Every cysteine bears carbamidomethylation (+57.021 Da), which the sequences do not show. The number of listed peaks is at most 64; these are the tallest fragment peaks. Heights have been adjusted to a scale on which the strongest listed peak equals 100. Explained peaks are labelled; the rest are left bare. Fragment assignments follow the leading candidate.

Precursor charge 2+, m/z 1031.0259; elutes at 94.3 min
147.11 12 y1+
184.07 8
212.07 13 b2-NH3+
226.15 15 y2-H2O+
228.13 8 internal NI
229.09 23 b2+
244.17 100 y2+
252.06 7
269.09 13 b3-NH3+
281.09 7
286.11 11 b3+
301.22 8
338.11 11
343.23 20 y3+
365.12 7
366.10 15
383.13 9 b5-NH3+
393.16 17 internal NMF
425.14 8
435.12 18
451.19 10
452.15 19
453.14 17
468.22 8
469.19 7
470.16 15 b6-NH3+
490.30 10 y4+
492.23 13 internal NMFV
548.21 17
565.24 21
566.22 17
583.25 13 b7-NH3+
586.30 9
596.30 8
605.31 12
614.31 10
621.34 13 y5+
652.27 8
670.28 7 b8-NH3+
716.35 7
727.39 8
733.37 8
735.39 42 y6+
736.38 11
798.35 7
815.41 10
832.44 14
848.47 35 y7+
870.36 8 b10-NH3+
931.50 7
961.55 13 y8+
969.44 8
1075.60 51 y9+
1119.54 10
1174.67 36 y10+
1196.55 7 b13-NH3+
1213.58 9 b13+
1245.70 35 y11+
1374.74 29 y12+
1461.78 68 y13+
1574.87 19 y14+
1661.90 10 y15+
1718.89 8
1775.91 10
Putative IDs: {"NNGGGSLSEAVNIINMFVPK": "99%"}
Modified residues: none
Share of listed intensity explained: 65%
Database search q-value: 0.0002
Protein's organism: Segatella baroniae
Neutral mass: 2060.037 Da
Residues whose order the peaks leave open: none

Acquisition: Derived from Segatella baroniae B14. Sample conditions: strain: B14; material: cells; medium: M2-B. Peptides were produced with trypsin as the protease. MS instrument: Q Exactive HF | fragmentation: HCD.